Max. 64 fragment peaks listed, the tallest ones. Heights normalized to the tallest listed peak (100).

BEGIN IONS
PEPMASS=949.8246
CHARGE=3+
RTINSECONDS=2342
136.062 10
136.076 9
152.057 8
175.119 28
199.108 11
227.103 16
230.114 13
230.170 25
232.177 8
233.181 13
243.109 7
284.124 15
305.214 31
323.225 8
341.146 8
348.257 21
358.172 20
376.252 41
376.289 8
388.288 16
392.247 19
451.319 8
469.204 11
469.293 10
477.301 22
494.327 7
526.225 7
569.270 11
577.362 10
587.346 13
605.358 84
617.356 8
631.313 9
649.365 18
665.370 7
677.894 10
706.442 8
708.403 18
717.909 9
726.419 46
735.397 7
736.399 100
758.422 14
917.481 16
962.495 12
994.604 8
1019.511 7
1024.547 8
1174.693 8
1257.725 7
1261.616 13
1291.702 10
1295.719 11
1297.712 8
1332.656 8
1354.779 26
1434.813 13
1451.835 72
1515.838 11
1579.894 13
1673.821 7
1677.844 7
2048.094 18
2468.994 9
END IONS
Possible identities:
#1 (+304.21)-ATQMPEGGQGAPPM(+15.99)YQLYK(+304.21)R - 0.99
Chemical formula: C113[13C]14H201N29[15N]4O36S2; Protein: DNA-dependent protein kinase catalytic subunit (PRKDC, P78527); Species: Homo sapiens; Measured neutral mass: 2846.452 Da; Order not fixed by the main ion series: P5-E6, G8-G10, P12-M14, Y15-K19
Labelled peaks: 175.119: y_1+; 1174.693: y_6+; 1515.838: y_9+; 758.422: y_9++; 376.252: b_1+; 477.301: b_2+; 605.358: b_3+; 736.399: b_4+; 962.495: b_6+; 1019.511: b_7+; 1261.616: b_10+; 1332.656: b_11+; 994.604: y_5-NH3+; 1257.725: y_7-CH4SO+; 1354.779: y_8-CH4SO+; 1451.835: y_9-CH4SO+; 726.419: y_9-CH4SO++; 1579.894: y_11-CH4SO+; 2048.094: y_16-CH4SO+; 587.346: b_3-H2O+; 348.257: a_1+; 577.362: a_3+; 708.403: a_4+; 243.109: int. GGQ; 284.124: int. PEG; 341.146: int. PEGG; 469.204: int. PEGGQ; 526.225: int. PEGGQG; 136.076: Imm-Y; 305.214: tag ion

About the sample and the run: The sample was prepared from Homo sapiens. The sample: strain: LNCaP; material: nuclear lysate. The digesting enzyme was trypsin. Precursors were fragmented using HCD; instrument: Orbitrap Exploris 480.